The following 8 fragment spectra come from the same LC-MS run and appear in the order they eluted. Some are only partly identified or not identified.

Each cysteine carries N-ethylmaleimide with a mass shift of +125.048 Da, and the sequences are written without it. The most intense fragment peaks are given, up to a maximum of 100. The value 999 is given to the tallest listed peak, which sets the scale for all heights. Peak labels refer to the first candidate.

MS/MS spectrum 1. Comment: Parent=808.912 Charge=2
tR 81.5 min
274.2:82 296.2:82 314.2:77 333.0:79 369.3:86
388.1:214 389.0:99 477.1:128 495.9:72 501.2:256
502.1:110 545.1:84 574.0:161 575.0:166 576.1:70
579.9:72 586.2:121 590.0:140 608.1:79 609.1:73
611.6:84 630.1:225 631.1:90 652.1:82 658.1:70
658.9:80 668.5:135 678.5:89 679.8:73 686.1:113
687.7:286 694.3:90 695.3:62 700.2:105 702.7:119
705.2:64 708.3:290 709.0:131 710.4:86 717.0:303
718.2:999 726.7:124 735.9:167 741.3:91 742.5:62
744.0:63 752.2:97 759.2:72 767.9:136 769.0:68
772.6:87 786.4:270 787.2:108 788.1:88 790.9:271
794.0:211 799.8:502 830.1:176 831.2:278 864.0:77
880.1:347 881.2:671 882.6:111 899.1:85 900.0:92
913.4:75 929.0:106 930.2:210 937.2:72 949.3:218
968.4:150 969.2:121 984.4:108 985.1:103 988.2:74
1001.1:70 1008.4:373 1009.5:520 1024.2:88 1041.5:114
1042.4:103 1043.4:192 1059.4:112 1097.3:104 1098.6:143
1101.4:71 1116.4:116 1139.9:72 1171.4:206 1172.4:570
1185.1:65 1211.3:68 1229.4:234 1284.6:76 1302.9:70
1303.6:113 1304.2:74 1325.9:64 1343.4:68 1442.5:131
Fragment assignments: 274.2 = y2 +VR | 388.1 = y3 +N | 501.2 = y4 +L | 630.1 = y5 +E | 717.0 = y6 +S | 880.1 = y7 +Y | 1008.4 = y8 +Q | 1171.4 = y9 +Y | 586.2 = y9++ | 708.3 = y11++ +LM | 314.2 = b3 +LSL | 608.1 = b5 +MY | 899.1 = b7 +QY | 700.2 = y6-NH3 | 590.0 = b5-H2O | 718.2 = b6-H2O | 881.2 = b7-H2O | 969.2 = b8-NH3 | 1097.3 = b9-H2O | 1211.3 = b10-NH3 | 502.1 = y4 isotope | 631.1 = y5 isotope
Candidate: LSLMYQYSELNVR as its M+1 isotope - confident
Stretches of unproven order: L1-S2, V12-R13

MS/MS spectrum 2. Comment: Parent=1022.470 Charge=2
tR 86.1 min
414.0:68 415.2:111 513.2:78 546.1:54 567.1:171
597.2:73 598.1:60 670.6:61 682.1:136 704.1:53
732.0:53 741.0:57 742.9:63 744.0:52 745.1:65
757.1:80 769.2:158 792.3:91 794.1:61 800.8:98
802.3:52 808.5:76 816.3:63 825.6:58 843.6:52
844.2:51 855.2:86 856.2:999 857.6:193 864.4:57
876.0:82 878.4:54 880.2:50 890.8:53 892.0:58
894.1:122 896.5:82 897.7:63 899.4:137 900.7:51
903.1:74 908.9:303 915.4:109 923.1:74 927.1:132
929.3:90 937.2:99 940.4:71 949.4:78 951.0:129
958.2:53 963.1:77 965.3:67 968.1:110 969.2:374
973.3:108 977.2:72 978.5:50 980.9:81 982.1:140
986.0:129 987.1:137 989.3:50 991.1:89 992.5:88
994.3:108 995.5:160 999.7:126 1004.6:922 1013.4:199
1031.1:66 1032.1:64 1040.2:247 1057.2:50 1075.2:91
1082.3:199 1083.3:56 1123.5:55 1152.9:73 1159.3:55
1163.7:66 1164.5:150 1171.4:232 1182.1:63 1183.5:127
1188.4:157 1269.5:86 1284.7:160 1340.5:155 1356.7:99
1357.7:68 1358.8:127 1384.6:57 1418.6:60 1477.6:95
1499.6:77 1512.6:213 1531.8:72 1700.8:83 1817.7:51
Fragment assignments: 567.1 = y5 | 682.1 = y6 +N(deam) | 769.2 = y7 +S | 856.2 = y8 +S | 969.2 = y9 +I | 1082.3 = y10 +L | 1183.5 = y11 +T | 1284.7 = y12 +T | 1512.6 = y13 +C | 1700.8 = y15 +GM | 1075.2 = b10 | 1188.4 = b11 +I | 1477.6 = b14 +SSN(deam) | 844.2 = b8-NH3 | 1057.2 = b10-H2O | 1171.4 = b11-NH3 | 732.0 = a7 | 1013.4 = parent-H2O++ | 1083.3 = y10 isotope
Candidate: QGASGMCTTLISSN(deam)GYLSK - confident
Protein's organism: Mus musculus
Stretches of unproven order: Q1-S4, G5-M6, G15-K19

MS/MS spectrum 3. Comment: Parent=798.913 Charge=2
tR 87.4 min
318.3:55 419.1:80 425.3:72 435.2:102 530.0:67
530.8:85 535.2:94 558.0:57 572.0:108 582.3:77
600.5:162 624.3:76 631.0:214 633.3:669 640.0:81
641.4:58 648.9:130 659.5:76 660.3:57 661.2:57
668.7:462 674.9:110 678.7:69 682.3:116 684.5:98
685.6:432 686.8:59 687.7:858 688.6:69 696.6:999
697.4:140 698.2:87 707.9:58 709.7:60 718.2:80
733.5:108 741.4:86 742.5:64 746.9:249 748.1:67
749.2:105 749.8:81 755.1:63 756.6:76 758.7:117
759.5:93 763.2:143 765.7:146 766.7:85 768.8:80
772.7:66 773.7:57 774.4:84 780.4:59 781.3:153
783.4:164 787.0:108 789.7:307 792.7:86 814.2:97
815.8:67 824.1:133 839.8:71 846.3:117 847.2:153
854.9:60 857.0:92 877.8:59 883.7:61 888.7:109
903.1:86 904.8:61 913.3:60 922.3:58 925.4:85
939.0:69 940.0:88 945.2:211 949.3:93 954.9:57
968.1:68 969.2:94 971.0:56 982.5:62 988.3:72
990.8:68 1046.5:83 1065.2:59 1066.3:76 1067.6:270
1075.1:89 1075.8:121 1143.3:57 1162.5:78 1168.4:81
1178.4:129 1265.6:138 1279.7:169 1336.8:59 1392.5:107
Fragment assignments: 318.3 = y2 +LW | 419.1 = y3 +T | 814.2 = y7 | 1067.6 = y9 +PR | 1168.4 = y10 +T | 1265.6 = y11 +P | 633.3 = y11++ | 1336.8 = y12 +A | 668.7 = y12++ | 733.5 = y13++ +E | 530.0 = b5 | 783.4 = b7 +PR | 1178.4 = b11 | 1279.7 = b12 +T | 1392.5 = b13 +L | 789.7 = parent-H2O++
Candidate: MEAPTPRPGQITLW - confident
Peptide ends: one end was not made by the enzyme
Stretches of unproven order: P6-R7, P8-I11

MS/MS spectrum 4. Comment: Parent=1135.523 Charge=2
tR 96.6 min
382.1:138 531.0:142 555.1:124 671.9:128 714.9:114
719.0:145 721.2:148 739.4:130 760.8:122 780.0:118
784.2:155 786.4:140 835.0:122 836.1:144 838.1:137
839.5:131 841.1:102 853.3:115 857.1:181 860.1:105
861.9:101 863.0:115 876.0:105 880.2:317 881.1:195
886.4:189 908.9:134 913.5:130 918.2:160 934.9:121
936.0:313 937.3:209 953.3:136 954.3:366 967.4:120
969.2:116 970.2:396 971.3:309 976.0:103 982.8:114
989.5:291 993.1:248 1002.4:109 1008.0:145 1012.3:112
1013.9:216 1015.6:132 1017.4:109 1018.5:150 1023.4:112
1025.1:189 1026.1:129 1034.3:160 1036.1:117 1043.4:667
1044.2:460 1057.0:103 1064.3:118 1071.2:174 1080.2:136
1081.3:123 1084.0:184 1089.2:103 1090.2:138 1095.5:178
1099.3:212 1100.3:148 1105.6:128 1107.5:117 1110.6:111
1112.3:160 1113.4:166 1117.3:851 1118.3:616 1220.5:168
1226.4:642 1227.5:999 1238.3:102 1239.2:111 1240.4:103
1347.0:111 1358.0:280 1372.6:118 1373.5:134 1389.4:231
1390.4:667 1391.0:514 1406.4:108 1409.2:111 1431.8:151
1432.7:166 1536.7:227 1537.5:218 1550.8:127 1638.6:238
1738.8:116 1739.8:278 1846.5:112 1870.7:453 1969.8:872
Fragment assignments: 967.4 = y7 | 1227.5 = y9 +PY | 1390.4 = y10 +Y | 1537.5 = y11 +F | 1638.6 = y12 +T | 1739.8 = y13 +T | 1870.7 = y14 +M | 936.0 = y14++ | 1969.8 = y15 +V | 531.0 = b4 | 880.2 = b7 +TTF | 1043.4 = b8 +Y | 1113.4 = y8-NH3 | 382.1 = b3-H2O | 881.1 = b7 isotope | 1044.2 = b8 isotope
Candidate: HYVMTTFYPYQWDLN(deam)YK - doubtful; else HYVMTTFYPYQ(deam)WDLNYK - doubtful

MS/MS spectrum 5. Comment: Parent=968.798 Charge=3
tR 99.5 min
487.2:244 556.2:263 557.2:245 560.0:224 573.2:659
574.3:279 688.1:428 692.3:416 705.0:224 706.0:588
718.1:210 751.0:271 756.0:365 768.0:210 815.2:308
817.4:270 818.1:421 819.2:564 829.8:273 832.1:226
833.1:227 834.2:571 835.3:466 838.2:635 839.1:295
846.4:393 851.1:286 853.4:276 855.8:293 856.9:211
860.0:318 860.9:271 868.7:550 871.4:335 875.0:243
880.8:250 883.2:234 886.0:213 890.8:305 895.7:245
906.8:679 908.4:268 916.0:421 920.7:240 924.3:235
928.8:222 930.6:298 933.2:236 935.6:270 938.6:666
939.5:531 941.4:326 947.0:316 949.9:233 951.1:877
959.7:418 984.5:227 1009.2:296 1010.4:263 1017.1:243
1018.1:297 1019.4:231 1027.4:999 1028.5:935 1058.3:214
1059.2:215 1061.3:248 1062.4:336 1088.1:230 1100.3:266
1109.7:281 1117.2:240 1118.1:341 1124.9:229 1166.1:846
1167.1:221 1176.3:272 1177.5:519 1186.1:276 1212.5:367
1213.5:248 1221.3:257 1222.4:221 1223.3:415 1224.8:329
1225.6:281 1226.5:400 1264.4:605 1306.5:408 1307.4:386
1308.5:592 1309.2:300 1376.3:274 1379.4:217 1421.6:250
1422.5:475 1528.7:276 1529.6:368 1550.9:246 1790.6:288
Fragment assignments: 573.2 = y5 | 815.2 = y7 +EL | 1027.4 = y9 +PD | 1212.5 = y11 +GQ | 692.3 = b7 | 1528.7 = b14 | 846.4 = b15++ +Y | 875.0 = b16++ +G | 1109.7 = b20++ | 1166.1 = b21++ +L | 1264.4 = b23++ +PV | 1379.4 = b25++ +TE | 556.2 = y5-NH3 | 908.4 = b9-H2O | 1100.3 = b11 or b20-H2O++ | 574.3 = y5 isotope | 1213.5 = y11 isotope
Candidate: HGVEGIVFSSSCTVYGQPDELPVTEK as its M+1 isotope - confident
Stretches of unproven order: H1-V7, F8-V14, P18-D19, P22-V23, T24-E25

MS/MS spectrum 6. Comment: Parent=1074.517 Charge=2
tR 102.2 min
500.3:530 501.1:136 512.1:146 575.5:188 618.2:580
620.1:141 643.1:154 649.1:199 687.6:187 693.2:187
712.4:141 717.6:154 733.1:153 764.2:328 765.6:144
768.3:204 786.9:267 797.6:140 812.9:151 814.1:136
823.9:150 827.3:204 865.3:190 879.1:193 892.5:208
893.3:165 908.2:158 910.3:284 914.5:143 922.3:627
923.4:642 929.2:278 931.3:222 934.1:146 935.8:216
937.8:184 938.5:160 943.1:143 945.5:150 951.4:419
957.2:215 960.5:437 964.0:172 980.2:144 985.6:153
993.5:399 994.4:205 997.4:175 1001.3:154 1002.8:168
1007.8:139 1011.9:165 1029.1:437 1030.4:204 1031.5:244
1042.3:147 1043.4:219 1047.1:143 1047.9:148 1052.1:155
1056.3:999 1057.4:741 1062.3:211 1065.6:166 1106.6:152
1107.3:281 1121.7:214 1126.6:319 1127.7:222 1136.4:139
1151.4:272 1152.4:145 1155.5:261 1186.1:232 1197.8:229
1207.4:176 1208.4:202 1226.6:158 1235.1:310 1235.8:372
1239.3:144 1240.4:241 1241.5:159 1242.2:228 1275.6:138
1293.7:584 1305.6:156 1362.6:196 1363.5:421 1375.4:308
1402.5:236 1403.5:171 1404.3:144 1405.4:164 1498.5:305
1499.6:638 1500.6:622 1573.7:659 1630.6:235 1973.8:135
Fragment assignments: 500.3 = y4 | 764.2 = y6 +TY | 865.3 = y7 +T | 922.3 = y8 +G | 993.5 = y9 +A | 1106.6 = y10 +L | 618.2 = y12++ +GA | 1305.6 = y13 +A | 1362.6 = y14 +G | 786.9 = y16++ +PL | 951.4 = y18++ +TC | 768.3 = b6-NH3 | 1136.4 = b11-H2O | 1208.4 = b12-NH3 | 501.1 = y4 isotope | 994.4 = y9 isotope
Candidate: MNTCPLGAGALAGTTYPLDR as its M+1 isotope - tentative; else MN(deam)TCPLGAGALAGTTYPLDR - tentative
The extra dalton could be deamidation or an isotope peak.

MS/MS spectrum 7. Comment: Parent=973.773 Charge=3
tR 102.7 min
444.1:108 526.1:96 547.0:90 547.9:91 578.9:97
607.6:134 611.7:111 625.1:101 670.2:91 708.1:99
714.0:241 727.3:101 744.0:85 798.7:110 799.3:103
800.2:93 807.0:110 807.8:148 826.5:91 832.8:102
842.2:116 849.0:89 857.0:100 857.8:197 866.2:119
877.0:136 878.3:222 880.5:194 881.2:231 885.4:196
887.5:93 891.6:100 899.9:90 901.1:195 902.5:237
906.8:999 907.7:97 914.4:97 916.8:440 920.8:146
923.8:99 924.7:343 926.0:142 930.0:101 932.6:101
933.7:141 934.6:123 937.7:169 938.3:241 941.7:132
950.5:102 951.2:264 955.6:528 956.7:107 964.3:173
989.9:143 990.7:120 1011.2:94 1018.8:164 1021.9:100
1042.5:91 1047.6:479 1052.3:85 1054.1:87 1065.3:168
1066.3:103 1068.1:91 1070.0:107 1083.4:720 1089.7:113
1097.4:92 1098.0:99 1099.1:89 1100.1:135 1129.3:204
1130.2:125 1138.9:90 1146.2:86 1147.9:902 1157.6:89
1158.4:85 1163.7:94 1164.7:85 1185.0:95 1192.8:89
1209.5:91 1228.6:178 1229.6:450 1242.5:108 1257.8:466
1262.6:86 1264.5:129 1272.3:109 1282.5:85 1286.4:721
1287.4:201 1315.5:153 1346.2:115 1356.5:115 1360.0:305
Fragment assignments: 1157.6 = y11 | 744.0 = y13++ +CT | 807.8 = y14++ +Q | 916.8 = y16++ +AF | 1083.4 = y19++ +ADF | 1147.9 = y20++ +E | 1229.6 = y21++ +Y | 1257.8 = y22++ +G | 1286.4 = y23++ +G | 1360.0 = y24++ +F | 625.1 = b6
Candidate: EAFGGYEADFAFQCTGSPVAHAN(deam)IYK - doubtful; else EAFGGYEADFAFQ(deam)CTGSPVAHANIYK - doubtful; else EAFGGYEADFAFQCTGSPVAHANIYK as its M+1 isotope - doubtful

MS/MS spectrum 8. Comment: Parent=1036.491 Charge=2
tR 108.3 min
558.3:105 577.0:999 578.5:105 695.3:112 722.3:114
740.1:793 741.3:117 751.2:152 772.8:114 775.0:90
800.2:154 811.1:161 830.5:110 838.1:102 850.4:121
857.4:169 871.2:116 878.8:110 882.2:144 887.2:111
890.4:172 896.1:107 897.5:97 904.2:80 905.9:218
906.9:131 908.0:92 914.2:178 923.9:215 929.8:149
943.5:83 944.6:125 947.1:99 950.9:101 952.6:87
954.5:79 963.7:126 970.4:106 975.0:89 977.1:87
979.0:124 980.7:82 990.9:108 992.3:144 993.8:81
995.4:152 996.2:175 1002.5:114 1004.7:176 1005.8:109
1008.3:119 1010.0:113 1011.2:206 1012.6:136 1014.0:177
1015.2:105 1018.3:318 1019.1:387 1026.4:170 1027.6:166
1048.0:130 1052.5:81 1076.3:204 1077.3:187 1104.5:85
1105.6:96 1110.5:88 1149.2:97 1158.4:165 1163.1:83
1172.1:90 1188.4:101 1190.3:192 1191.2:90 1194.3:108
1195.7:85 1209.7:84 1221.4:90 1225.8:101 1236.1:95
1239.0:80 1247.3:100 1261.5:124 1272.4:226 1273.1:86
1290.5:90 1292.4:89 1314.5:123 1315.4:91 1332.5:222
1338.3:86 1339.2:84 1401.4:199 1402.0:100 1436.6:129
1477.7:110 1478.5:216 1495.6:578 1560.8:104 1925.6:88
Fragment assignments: 577.0 = y5 | 740.1 = y6 +Y | 811.1 = y7 +A | 882.2 = y8 +A | 1011.2 = y9 +E | 1158.4 = y10 +F | 1272.4 = y11 +N | 1401.4 = y12 +E | 857.4 = y15++ +AQL | 800.2 = b7 | 914.2 = b8 +N | 1190.3 = b10 +FE | 1261.5 = b11 +A | 1332.5 = b12 +A | 1495.6 = b13 +Y | 1925.6 = b17 | 1314.5 = b12-H2O | 741.3 = y6 isotope | 1191.2 = b10 isotope
Candidate: AWTAQLENFEAAYPDAFK - confident
Peptide ends: one end was not made by the enzyme
Stretches of unproven order: A1-T3, A4-L6, P14-F17

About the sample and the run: Protease: trypsin. The fragmentation method was CID, and the measurements were made on Orbitrap Fusion Lumos. Fragments were measured at unit resolution, so match them within 0.5 m/z.